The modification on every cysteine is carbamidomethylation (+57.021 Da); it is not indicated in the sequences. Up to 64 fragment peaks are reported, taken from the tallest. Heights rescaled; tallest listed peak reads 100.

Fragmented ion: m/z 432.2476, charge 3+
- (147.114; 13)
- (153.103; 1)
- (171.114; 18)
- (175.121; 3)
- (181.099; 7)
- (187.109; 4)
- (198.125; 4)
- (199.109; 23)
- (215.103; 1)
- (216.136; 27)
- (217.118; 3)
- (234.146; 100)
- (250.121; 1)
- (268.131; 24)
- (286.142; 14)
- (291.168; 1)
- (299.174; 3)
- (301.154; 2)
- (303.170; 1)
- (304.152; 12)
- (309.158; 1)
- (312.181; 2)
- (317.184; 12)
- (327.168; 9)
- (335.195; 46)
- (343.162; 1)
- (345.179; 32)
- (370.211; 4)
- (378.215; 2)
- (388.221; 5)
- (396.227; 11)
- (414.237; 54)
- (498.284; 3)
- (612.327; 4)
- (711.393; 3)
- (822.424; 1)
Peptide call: IKDVQVNSVHR
Certainty: 90%
Mods: none | Molecular formula: C55H95N19O17 | Monoisotopic mass: 1293.7153 Da | Precursor mass error: +4.3 ppm | Explained intensity: 4% | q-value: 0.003 | Source protein: Hemolymph juvenile hormone binding protein (A0A8R1WFH9) | Protein positions: 509-519 | Species: Bombyx mori | Measured neutral mass: 1293.721 Da
Fragment ions:
y1+ 175.121
y2+ 312.181
y4+ 498.284
y5+ 612.327
y6+ 711.393
y7-NH3+ 822.424

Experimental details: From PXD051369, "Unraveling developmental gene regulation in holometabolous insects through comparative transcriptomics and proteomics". Source species: Bombyx mori. Sample conditions: material: whole animal; time: egg, freshly laid (white); stage: egg. Cleavage enzyme: trypsin. MS instrument: Orbitrap Exploris 480 | fragmentation: HCD.